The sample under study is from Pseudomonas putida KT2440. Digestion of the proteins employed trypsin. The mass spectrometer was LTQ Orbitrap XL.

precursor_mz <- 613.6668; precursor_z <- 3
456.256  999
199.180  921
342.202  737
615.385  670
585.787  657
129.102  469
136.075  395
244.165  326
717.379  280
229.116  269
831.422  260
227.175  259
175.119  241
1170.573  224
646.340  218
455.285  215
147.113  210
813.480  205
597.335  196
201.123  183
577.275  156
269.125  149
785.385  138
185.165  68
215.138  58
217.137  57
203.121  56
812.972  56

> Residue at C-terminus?
Lysine, K.

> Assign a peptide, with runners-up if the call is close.
LIDLLTPGNANAEEQLK
Confidence in the match: firm

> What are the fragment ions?
ion	m/z
y1-H2O	129.10
y1	147.11
a2	199.18
internal ID-CO	201.12
internal LT	215.14
b2	227.18
internal ID	229.12
internal PGN	269.13
b3	342.20
b4	455.29
y11-NH3^2	577.28
y11^2	585.79
y5	646.34
y6	717.38
y7	831.42
y11	1170.57

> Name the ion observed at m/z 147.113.
The ion at m/z 147.113 is y1, corresponding to the last residue (K), charge 1+.

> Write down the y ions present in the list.
y1, y5, y6, y7 and y11.

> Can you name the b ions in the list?
b2, b3 and b4.